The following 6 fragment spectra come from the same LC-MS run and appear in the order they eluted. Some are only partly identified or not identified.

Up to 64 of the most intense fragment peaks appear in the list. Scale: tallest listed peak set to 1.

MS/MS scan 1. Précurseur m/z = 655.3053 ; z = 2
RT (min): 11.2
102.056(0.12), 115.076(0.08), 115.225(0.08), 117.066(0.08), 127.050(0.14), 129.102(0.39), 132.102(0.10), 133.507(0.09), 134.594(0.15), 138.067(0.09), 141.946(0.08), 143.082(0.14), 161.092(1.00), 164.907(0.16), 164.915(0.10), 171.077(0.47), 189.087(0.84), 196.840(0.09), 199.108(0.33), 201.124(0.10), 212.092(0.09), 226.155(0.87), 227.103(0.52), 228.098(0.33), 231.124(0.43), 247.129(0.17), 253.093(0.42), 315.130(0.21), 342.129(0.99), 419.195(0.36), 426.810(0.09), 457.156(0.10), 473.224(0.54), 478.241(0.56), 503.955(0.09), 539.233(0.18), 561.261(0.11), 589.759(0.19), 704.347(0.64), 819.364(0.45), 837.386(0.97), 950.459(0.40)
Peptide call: TSGNPKHDPEDL - 0.90
Peaks accounted for:
102.056(0.12) (Imm-E), 115.076(0.08) (?), 115.225(0.08) (?), 117.066(0.08) (?), 127.050(0.14) (?), 129.102(0.39) (?), 132.102(0.10) (y1), 133.507(0.09) (?), 134.594(0.15) (?), 138.067(0.09) (?), 141.946(0.08) (?), 143.082(0.14) (?), 161.092(1.00) (a2), 164.907(0.16) (?), 164.915(0.10) (?), 171.077(0.47) (b2-H2O), 189.087(0.84) (b2), 196.840(0.09) (?), 199.108(0.33) (int(PE-CO)), 201.124(0.10) (?), 212.092(0.09) (?), 226.155(0.87) (int(PK)), 227.103(0.52) (int(PE)), 228.098(0.33) (b3-H2O), 231.124(0.43) (?), 247.129(0.17) (y2), 253.093(0.42) (int(HD)), 315.130(0.21) (?), 342.129(0.99) (int(DPE)), 419.195(0.36) (b8²⁺), 426.810(0.09) (?), 457.156(0.10) (int(DPED)), 473.224(0.54) (y4), 478.241(0.56) (int(PKHD)), 503.955(0.09) (?), 539.233(0.18) (?), 561.261(0.11) (y10²⁺), 589.759(0.19) (b11²⁺), 704.347(0.64) (b7-H2O), 819.364(0.45) (?), 837.386(0.97) (b8), 950.459(0.40) (y8)

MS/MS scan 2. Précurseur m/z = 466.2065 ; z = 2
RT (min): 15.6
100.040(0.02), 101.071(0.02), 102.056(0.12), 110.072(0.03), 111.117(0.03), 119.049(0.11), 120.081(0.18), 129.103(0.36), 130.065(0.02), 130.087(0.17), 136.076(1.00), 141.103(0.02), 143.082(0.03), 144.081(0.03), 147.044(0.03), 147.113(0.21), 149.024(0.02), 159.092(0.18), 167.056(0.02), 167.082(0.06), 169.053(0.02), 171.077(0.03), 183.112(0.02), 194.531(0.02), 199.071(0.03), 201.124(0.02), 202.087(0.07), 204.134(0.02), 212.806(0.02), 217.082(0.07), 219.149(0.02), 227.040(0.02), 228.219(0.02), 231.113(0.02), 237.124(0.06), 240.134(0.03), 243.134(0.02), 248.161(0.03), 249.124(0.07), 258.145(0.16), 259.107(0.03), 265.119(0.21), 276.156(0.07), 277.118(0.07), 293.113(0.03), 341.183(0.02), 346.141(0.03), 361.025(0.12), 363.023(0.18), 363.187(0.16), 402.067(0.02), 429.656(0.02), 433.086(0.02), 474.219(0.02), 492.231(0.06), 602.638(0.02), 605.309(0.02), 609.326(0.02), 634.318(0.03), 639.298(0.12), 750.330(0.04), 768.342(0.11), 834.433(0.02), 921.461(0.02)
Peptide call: YEFESEK - 0.99
Peaks accounted for:
100.040(0.02) (?), 101.071(0.02) (?), 102.056(0.12) (Imm-E), 110.072(0.03) (?), 111.117(0.03) (?), 119.049(0.11) (?), 120.081(0.18) (Imm-F), 129.103(0.36) (y1-H2O), 130.065(0.02) (?), 130.087(0.17) (y1-NH3), 136.076(1.00) (Imm-Y), 141.103(0.02) (?), 143.082(0.03) (?), 144.081(0.03) (?), 147.044(0.03) (?), 147.113(0.21) (y1), 149.024(0.02) (?), 159.092(0.18) (?), 167.056(0.02) (?), 167.082(0.06) (?), 169.053(0.02) (?), 171.077(0.03) (?), 183.112(0.02) (?), 194.531(0.02) (?), 199.071(0.03) (int(ES-H2O)), 201.124(0.02) (?), 202.087(0.07) (?), 204.134(0.02) (?), 212.806(0.02) (?), 217.082(0.07) (int(ES)), 219.149(0.02) (?), 227.040(0.02) (?), 228.219(0.02) (?), 231.113(0.02) (?), 237.124(0.06) (?), 240.134(0.03) (?), 243.134(0.02) (?), 248.161(0.03) (?), 249.124(0.07) (int(EF-CO)), 258.145(0.16) (y2-H2O), 259.107(0.03) (int(EF-H2O)), 265.119(0.21) (a2), 276.156(0.07) (y2), 277.118(0.07) (int(EF)), 293.113(0.03) (b2), 341.183(0.02) (?), 346.141(0.03) (?), 361.025(0.12) (?), 363.023(0.18) (?), 363.187(0.16) (y3), 402.067(0.02) (?), 429.656(0.02) (?), 433.086(0.02) (?), 474.219(0.02) (y4-H2O), 492.231(0.06) (y4), 602.638(0.02) (?), 605.309(0.02) (?), 609.326(0.02) (?), 634.318(0.03) (?), 639.298(0.12) (y5), 750.330(0.04) (y6-H2O), 768.342(0.11) (y6), 834.433(0.02) (?), 921.461(0.02) (?)

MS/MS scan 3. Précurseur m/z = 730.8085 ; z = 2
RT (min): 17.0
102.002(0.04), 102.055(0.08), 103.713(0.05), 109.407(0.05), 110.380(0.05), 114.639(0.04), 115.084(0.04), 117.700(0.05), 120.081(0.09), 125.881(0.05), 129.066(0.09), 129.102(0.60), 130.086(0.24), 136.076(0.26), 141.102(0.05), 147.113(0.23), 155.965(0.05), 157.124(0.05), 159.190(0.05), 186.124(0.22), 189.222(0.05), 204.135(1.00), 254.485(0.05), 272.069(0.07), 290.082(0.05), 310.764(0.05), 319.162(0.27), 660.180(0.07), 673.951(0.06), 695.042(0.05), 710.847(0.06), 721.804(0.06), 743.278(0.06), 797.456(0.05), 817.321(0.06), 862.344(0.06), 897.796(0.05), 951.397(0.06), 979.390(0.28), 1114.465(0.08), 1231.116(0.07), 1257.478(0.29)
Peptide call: EC[Carbamidomethyl]EERGFAYDGK - 0.90
Peaks accounted for:
102.002(0.04) (?), 102.055(0.08) (a1), 103.713(0.05) (?), 109.407(0.05) (?), 110.380(0.05) (?), 114.639(0.04) (?), 115.084(0.04) (?), 117.700(0.05) (?), 120.081(0.09) (Imm-F), 125.881(0.05) (?), 129.066(0.09) (?), 129.102(0.60) (y1-H2O), 130.086(0.24) (y1-NH3), 136.076(0.26) (Imm-Y), 141.102(0.05) (?), 147.113(0.23) (y1), 155.965(0.05) (?), 157.124(0.05) (?), 159.190(0.05) (?), 186.124(0.22) (y2-H2O), 189.222(0.05) (?), 204.135(1.00) (y2), 254.485(0.05) (?), 272.069(0.07) (b2-H2O), 290.082(0.05) (b2), 310.764(0.05) (?), 319.162(0.27) (y3), 660.180(0.07) (?), 673.951(0.06) (?), 695.042(0.05) (?), 710.847(0.06) (?), 721.804(0.06) (p-H2O²⁺), 743.278(0.06) (b6-H2O), 797.456(0.05) (?), 817.321(0.06) (?), 862.344(0.06) (?), 897.796(0.05) (?), 951.397(0.06) (a8), 979.390(0.28) (b8), 1114.465(0.08) (?), 1231.116(0.07) (?), 1257.478(0.29) (b10)

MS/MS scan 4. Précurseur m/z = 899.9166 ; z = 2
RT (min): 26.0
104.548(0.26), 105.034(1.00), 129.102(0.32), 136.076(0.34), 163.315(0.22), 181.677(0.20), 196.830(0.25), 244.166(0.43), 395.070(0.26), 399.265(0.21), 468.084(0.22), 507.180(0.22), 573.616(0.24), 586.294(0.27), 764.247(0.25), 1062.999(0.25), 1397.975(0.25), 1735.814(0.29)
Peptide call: SRVNEFGESYEEQPK - 0.60; else something unlisted - 0.40
Peaks accounted for:
104.548(0.26) (?), 105.034(1.00) (?), 129.102(0.32) (y1-H2O), 136.076(0.34) (Imm-Y), 163.315(0.22) (?), 181.677(0.20) (?), 196.830(0.25) (?), 244.166(0.43) (y2), 395.070(0.26) (?), 399.265(0.21) (?), 468.084(0.22) (?), 507.180(0.22) (?), 573.616(0.24) (?), 586.294(0.27) (b5), 764.247(0.25) (?), 1062.999(0.25) (?), 1397.975(0.25) (?), 1735.814(0.29) (?)

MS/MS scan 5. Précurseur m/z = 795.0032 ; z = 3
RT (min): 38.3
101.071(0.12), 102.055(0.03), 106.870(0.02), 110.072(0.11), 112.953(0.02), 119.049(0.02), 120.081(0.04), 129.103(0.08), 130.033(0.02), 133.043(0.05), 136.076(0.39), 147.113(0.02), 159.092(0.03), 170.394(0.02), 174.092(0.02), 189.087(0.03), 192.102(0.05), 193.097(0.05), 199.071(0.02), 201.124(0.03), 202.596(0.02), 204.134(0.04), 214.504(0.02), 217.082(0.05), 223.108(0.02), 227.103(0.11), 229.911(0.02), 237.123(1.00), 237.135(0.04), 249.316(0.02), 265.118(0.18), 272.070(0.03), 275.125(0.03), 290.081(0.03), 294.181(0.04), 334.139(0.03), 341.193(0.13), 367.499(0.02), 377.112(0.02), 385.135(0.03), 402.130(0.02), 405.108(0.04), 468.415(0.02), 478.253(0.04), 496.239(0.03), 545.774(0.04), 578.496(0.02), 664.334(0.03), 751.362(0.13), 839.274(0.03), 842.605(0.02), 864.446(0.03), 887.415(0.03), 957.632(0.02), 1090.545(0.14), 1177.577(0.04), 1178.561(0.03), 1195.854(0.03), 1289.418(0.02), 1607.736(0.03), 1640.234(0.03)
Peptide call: TYSEC[Carbamidomethyl]EDGTYSPEISWHHGK - 0.99
Peaks accounted for:
101.071(0.12) (?), 102.055(0.03) (Imm-E), 106.870(0.02) (?), 110.072(0.11) (Imm-H), 112.953(0.02) (?), 119.049(0.02) (?), 120.081(0.04) (?), 129.103(0.08) (y1-H2O), 130.033(0.02) (?), 133.043(0.05) (Imm-C(cam)), 136.076(0.39) (Imm-Y), 147.113(0.02) (y1), 159.092(0.03) (Imm-W), 170.394(0.02) (?), 174.092(0.02) (?), 189.087(0.03) (int(SE-CO)), 192.102(0.05) (?), 193.097(0.05) (?), 199.071(0.02) (int(SE-H2O)), 201.124(0.03) (int(IS)), 202.596(0.02) (?), 204.134(0.04) (y2), 214.504(0.02) (?), 217.082(0.05) (int(SE)), 223.108(0.02) (?), 227.103(0.11) (int(PE)), 229.911(0.02) (?), 237.123(1.00) (a2), 237.135(0.04) (?), 249.316(0.02) (?), 265.118(0.18) (b2), 272.070(0.03) (int(EC[Carbamidomethyl]-H2O)), 275.125(0.03) (int(HH)), 290.081(0.03) (int(EC[Carbamidomethyl])), 294.181(0.04) (?), 334.139(0.03) (b3-H2O), 341.193(0.13) (y3), 367.499(0.02) (?), 377.112(0.02) (int(SEC[Carbamidomethyl])), 385.135(0.03) (?), 402.130(0.02) (?), 405.108(0.04) (int(C[Carbamidomethyl]ED)), 468.415(0.02) (?), 478.253(0.04) (y4), 496.239(0.03) (?), 545.774(0.04) (y9²⁺), 578.496(0.02) (?), 664.334(0.03) (y5), 751.362(0.13) (y6), 839.274(0.03) (?), 842.605(0.02) (?), 864.446(0.03) (y7), 887.415(0.03) (?), 957.632(0.02) (?), 1090.545(0.14) (y9), 1177.577(0.04) (y10), 1178.561(0.03) (?), 1195.854(0.03) (?), 1289.418(0.02) (?), 1607.736(0.03) (?), 1640.234(0.03) (?)

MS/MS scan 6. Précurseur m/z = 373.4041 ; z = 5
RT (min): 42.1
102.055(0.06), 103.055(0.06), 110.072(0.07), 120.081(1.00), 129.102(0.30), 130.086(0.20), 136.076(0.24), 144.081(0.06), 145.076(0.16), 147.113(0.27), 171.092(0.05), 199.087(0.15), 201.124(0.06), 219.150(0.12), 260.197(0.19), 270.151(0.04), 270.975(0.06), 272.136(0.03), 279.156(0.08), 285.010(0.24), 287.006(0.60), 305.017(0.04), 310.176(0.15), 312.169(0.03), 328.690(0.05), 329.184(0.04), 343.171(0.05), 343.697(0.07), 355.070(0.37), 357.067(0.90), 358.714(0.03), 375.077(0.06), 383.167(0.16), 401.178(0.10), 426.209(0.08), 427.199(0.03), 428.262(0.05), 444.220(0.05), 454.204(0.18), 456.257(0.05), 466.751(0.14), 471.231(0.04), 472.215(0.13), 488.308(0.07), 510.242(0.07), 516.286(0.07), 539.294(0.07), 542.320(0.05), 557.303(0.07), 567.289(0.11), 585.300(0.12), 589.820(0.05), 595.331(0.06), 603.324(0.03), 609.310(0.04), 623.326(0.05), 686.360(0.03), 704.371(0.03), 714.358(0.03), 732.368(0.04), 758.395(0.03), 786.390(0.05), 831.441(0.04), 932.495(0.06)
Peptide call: VEDRAIFVTDRHLYK isolated at M+1 - 0.90
Peaks accounted for:
102.055(0.06) (Imm-E), 103.055(0.06) (?), 110.072(0.07) (Imm-H), 120.081(1.00) (Imm-F), 129.102(0.30) (y1-H2O), 130.086(0.20) (y1-NH3), 136.076(0.24) (Imm-Y), 144.081(0.06) (?), 145.076(0.16) (?), 147.113(0.27) (y1), 171.092(0.05) (?), 199.087(0.15) (?), 201.124(0.06) (a2), 219.150(0.12) (?), 260.197(0.19) (?), 270.151(0.04) (?), 270.975(0.06) (?), 272.136(0.03) (?), 279.156(0.08) (?), 285.010(0.24) (?), 287.006(0.60) (?), 305.017(0.04) (?), 310.176(0.15) (y2), 312.169(0.03) (?), 328.690(0.05) (?), 329.184(0.04) (?), 343.171(0.05) (int(DRA)), 343.697(0.07) (?), 355.070(0.37) (?), 357.067(0.90) (?), 358.714(0.03) (y5²⁺), 375.077(0.06) (?), 383.167(0.16) (int(EDR-H2O)), 401.178(0.10) (int(EDR)), 426.209(0.08) (?), 427.199(0.03) (?), 428.262(0.05) (?), 444.220(0.05) (?), 454.204(0.18) (?), 456.257(0.05) (int(DRAI)), 466.751(0.14) (y7²⁺), 471.231(0.04) (?), 472.215(0.13) (int(EDRA)), 488.308(0.07) (?), 510.242(0.07) (int(TDRH)), 516.286(0.07) (?), 539.294(0.07) (?), 542.320(0.05) (?), 557.303(0.07) (?), 567.289(0.11) (?), 585.300(0.12) (?), 589.820(0.05) (y9²⁺), 595.331(0.06) (?), 603.324(0.03) (?), 609.310(0.04) (?), 623.326(0.05) (?), 686.360(0.03) (?), 704.371(0.03) (?), 714.358(0.03) (?), 732.368(0.04) (?), 758.395(0.03) (?), 786.390(0.05) (?), 831.441(0.04) (b7), 932.495(0.06) (y7)

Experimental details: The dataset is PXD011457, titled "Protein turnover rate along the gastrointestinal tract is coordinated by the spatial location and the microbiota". Material from Mus musculus was analysed. Recorded for this sample: fraction: SAX fraction pH 3. Proteins were subjected to digestion with trypsin. For these spectra the fragmentation method was HCD.